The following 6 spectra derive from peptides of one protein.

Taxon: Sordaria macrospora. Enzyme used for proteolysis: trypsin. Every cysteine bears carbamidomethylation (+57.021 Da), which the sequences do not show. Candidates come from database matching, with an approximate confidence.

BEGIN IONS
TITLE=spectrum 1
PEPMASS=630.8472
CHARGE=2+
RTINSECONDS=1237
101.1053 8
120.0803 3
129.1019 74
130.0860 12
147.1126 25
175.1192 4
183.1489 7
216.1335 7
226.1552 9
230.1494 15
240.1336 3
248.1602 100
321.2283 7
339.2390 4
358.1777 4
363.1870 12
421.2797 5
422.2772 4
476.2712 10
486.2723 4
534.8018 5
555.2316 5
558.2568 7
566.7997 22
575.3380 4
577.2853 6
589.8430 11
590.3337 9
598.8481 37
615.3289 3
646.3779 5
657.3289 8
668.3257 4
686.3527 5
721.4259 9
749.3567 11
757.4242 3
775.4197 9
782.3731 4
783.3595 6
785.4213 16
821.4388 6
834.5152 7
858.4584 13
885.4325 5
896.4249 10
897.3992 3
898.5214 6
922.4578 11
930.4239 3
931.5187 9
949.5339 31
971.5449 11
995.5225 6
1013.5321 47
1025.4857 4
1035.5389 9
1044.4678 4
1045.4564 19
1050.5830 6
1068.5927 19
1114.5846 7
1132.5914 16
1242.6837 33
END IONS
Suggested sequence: KPLM[Oxidation]EAVLDTK
Estimated probability: 0.99
Peaks accounted for: y1-H2O (129.1019), y1-NH3 (130.0860), y1 (147.1126), b2 (226.1552), y2-H2O (230.1494), y2 (248.1602), b3-H2O (321.2283), b3 (339.2390), internal-PLM[Oxidation] (358.1777), y3 (363.1870), b4-CH4SO (422.2772), y4 (476.2712), b4 (486.2723), y10-CH4SO 2+ (534.8018), internal-PLM[Oxidation]EA (558.2568), y10 2+ (566.7997), y5 (575.3380), precursor-CH4SO 2+ (598.8481), y6 (646.3779), internal-PLM[Oxidation]EAV (657.3289), b6 (686.3527), b7-CH4SO (721.4259), a7 (757.4242), y7 (775.4197), b7 (785.4213), y8-CH4SO (858.4584), y8 (922.4578), b9-CH4SO (949.5339), y9-CH4SO (971.5449), b9-H2O (995.5225), b9 (1013.5321), y9 (1035.5389), b10-CH4SO (1050.5830), y10-CH4SO (1068.5927), b10 (1114.5846), y10 (1132.5914)

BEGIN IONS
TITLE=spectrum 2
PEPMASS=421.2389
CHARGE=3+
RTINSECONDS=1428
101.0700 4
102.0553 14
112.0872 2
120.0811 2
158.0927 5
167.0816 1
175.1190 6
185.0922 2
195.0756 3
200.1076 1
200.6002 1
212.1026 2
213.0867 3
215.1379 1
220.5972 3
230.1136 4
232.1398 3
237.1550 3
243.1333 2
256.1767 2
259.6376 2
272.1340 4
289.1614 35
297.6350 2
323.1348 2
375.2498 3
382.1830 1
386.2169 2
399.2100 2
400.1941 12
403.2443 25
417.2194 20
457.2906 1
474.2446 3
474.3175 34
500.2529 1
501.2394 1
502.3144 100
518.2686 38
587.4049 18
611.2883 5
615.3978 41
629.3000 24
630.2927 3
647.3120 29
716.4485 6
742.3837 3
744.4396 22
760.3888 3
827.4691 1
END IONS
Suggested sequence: RVFVIETQGGR
Estimated probability: 0.99
Peaks accounted for: imm. Q (101.0700), imm. E (102.0553), imm. R-NH3 (112.0872), b2-NH3 2+ (120.0811), y1-NH3 (158.0927), y1 (175.1190), y4-NH3 2+ (200.6002), internal-TQ-H2O (212.1026), internal-IE-CO (215.1379), internal-TQ (230.1136), y2 (232.1398), internal-IE (243.1333), b2 (256.1767), y5 2+ (259.6376), y3-NH3 (272.1340), y3 (289.1614), a3 (375.2498), b3-NH3 (386.2169), y4-H2O (399.2100), y4-NH3 (400.1941), b3 (403.2443), y4 (417.2194), a4 (474.3175), y5-H2O (500.2529), y5-NH3 (501.2394), b4 (502.3144), y5 (518.2686), a5 (587.4049), b5 (615.3978), y6-H2O (629.3000), y6 (647.3120), a6 (716.4485), y7-H2O (742.3837), b6 (744.4396), y7 (760.3888), b7-H2O (827.4691)

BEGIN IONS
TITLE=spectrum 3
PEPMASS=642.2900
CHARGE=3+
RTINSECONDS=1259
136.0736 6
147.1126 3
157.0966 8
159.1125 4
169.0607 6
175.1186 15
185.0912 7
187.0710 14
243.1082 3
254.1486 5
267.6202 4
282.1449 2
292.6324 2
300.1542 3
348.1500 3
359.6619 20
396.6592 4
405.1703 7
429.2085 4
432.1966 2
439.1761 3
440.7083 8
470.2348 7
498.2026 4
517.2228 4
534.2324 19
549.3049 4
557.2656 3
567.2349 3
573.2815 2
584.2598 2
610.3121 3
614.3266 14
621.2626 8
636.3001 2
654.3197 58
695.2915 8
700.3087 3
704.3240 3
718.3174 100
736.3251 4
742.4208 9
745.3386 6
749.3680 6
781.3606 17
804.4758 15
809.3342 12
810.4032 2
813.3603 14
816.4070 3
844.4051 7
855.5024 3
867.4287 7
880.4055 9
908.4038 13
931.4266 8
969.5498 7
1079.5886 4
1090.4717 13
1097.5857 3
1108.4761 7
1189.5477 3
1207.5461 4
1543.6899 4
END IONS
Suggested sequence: EGIPGHM[Oxidation]QQGGVPSPM[Oxidation]DR
Estimated probability: 0.90
Peaks accounted for: internal-GV (157.0966), b2-H2O (169.0607), y1 (175.1186), internal-PS (185.0912), b2 (187.0710), internal-QGG (243.1082), internal-GVP (254.1486), y4 2+ (267.6202), b3-H2O (282.1449), b3 (300.1542), y6 2+ (359.6619), internal-PGHM[Oxidation] (439.1761), y4-CH4SO (470.2348), b10-H2O 2+ (517.2228), y4 (534.2324), y5-CH4SO (557.2656), internal-PGHM[Oxidation]Q (567.2349), b6-H2O (573.2815), y5 (621.2626), y6-CH4SO (654.3197), internal-PGHM[Oxidation]QQ (695.2915), y6-H2O (700.3087), y13-CH4SO 2+ (704.3240), y6 (718.3174), y13 2+ (736.3251), y15-CH4SO 2+ (781.3606), y8-CH4SO (810.4032), y15 2+ (813.3603), y9-CH4SO (867.4287), y9 (931.4266), b11-H2O (1090.4717), b11 (1108.4761), b12-H2O (1189.5477), b12 (1207.5461)

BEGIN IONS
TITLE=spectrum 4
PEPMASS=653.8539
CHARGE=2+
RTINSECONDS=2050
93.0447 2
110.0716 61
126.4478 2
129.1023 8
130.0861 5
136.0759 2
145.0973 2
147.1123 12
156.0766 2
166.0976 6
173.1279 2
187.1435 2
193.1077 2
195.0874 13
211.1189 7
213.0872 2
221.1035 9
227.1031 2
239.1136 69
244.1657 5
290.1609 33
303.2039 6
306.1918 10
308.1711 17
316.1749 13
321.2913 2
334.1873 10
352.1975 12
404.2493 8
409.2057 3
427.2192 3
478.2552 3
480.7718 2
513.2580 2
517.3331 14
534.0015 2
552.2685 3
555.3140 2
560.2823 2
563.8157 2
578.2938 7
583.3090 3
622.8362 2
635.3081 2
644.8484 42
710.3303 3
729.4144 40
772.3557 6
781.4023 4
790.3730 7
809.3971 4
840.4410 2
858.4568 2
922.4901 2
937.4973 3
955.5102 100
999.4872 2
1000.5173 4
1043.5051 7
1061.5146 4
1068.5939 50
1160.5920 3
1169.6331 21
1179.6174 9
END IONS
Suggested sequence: HTLPEPDLTGVK
Estimated probability: 0.99
Peaks accounted for: imm. H (110.0716), y1-H2O (129.1023), y1-NH3 (130.0861), y1 (147.1123), a2 (211.1189), internal-PD (213.0872), b2-H2O (221.1035), internal-PE (227.1031), b2 (239.1136), y3 (303.2039), y6-NH3 2+ (308.1711), b3-H2O (334.1873), b3 (352.1975), y4 (404.2493), internal-PDLT (427.2192), y9 2+ (478.2552), y5 (517.3331), internal-PEPDL (552.2685), b5-H2O (560.2823), b5 (578.2938), internal-PDLTGV (583.3090), precursor-H2O 2+ (644.8484), y7 (729.4144), b7-H2O (772.3557), b7 (790.3730), y8-H2O (840.4410), y8 (858.4568), y9-H2O (937.4973), y9 (955.5102), b10-H2O (1043.5051), b10 (1061.5146), y10 (1068.5939), b11 (1160.5920), y11 (1169.6331)

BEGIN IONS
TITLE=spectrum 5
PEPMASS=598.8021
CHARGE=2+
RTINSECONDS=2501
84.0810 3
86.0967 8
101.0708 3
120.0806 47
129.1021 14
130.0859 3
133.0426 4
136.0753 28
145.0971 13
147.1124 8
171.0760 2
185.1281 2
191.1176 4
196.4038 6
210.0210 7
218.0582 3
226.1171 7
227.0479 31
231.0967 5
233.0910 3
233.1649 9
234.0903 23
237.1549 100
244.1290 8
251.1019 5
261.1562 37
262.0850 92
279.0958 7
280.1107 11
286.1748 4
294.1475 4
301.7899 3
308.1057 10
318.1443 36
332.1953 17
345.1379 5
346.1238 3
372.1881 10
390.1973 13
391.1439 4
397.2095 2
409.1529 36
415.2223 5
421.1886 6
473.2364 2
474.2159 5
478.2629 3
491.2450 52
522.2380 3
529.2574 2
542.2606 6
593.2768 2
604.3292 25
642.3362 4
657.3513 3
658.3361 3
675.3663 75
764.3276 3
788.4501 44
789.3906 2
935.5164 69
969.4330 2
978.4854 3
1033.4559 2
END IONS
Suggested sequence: TCFIAITENK
Estimated probability: 0.99
Peaks accounted for: imm. K-NH3 (84.0810), imm. L/I (86.0967), imm. F (120.0806), y1-H2O (129.1021), y1-NH3 (130.0859), imm. C(cam) (133.0426), y1 (147.1124), internal-IA (185.1281), internal-TE (231.0967), a2 (234.0903), y2-NH3 (244.1290), y2 (261.1562), b2 (262.0850), internal-CF-CO (280.1107), internal-AIT (286.1748), internal-CF (308.1057), internal-FIA (332.1953), internal-TEN (345.1379), y3-H2O (372.1881), y3 (390.1973), b3-H2O (391.1439), b3 (409.1529), internal-CFI (421.1886), y4-H2O (473.2364), y4-NH3 (474.2159), y4 (491.2450), b4 (522.2380), b5 (593.2768), y5 (604.3292), y6-H2O (657.3513), y6-NH3 (658.3361), y6 (675.3663), y7 (788.4501), b7-H2O (789.3906), y8 (935.5164), b9-NH3 (1033.4559)

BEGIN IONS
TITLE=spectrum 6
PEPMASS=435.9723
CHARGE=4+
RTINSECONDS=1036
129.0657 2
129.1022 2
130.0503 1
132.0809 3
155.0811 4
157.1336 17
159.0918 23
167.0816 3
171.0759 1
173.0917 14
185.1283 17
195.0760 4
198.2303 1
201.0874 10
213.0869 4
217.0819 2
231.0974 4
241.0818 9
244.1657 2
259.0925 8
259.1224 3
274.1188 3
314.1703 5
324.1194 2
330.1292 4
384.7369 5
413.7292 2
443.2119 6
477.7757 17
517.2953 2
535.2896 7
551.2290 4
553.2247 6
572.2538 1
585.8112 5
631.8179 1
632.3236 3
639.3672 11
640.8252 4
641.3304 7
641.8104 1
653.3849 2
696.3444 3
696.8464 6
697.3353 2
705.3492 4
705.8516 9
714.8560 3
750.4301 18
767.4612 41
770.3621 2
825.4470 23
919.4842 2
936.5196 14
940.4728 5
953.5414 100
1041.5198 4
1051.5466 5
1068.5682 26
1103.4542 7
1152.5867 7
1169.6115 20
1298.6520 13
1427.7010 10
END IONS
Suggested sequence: LAEEETDWPNRRPK
Estimated probability: 0.99
Peaks accounted for: y1-H2O (129.1022), a2 (157.1336), imm. W (159.0918), internal-AE-CO (173.0917), b2 (185.1283), internal-AE (201.0874), internal-ET-H2O (213.0869), internal-TD (217.0819), internal-ET (231.0974), internal-EE-H2O (241.0818), y2 (244.1657), internal-EE (259.0925), b3 (314.1703), internal-AEE (330.1292), b4 (443.2119), b5 (572.2538), y10-H2O 2+ (640.8252), y5-NH3 (653.3849), y11-H2O 2+ (705.3492), y6-NH3 (750.4301), y6 (767.4612), y12-NH3 2+ (770.3621), y7-NH3 (936.5196), y7 (953.5414), y8-NH3 (1051.5466), y8 (1068.5682), y9-NH3 (1152.5867), y9 (1169.6115), y10 (1298.6520), y11 (1427.7010)

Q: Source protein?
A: ATP-dependent 6-phosphofructokinase (SMACR_01314, A0A8S8ZWE2).

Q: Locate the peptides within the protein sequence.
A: TCFIAITENK (383-392), KPLMEAVLDTK (396-406), RVFVIETQGGR (627-637), EGIPGHMQQGGVPSPMDR (721-738), LAEEETDWPNRRPK (788-801), HTLPEPDLTGVK (821-832).

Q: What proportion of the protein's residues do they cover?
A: Of the 844 residues in the protein, the peptides cover 76, or 9%.